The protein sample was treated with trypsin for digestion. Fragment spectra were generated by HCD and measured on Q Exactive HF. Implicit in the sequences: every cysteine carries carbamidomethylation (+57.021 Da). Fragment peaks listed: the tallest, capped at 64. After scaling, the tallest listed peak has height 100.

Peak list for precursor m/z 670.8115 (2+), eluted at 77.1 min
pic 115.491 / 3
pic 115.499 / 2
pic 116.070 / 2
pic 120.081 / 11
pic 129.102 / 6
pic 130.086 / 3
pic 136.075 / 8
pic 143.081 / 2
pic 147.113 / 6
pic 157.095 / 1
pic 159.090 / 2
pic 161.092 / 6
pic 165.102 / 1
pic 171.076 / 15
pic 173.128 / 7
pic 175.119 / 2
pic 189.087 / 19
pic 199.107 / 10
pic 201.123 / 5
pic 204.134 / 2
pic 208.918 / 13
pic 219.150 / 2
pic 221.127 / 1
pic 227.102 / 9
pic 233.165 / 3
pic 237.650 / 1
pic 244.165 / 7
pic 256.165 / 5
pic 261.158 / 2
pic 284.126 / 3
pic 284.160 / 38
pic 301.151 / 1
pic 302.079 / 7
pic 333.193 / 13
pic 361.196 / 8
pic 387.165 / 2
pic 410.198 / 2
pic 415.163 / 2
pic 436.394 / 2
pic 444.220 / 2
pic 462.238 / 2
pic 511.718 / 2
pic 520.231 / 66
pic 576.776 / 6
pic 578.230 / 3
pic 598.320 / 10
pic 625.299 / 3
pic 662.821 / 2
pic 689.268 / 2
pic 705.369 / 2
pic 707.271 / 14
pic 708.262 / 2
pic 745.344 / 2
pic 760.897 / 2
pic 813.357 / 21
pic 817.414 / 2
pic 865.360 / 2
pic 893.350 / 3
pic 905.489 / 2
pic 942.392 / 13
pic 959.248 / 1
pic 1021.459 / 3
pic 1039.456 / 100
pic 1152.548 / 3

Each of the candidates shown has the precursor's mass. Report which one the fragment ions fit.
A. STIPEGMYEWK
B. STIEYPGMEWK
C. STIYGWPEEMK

Answer: A
Matched fragment ions of the b and y series: 11 for A, 8 for B and 6 for C.

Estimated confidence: 99%
Assigned peaks:
147.113,y1 +K
333.193,y2 +W
462.238,y3 +E
625.299,y4 +Y
813.357,y6 +GM
942.392,y7 +E
1039.456,y8 +P
520.231,y8^2
1152.548,y9 +I
576.776,y9^2
189.087,b2 +ST
129.102,y1-H2O
130.086,y1-NH3
444.220,y3-H2O
1021.459,y8-H2O
511.718,y8-NH3^2
171.076,b2-H2O
284.160,b3-H2O
161.092,a2
199.107,int. PE-CO
227.102,int. PE
284.126,int. PEG
415.163,int. PEGM
578.230,int. PEGMY
707.271,int. PEGMYE
136.075,immonium Y
159.090,immonium W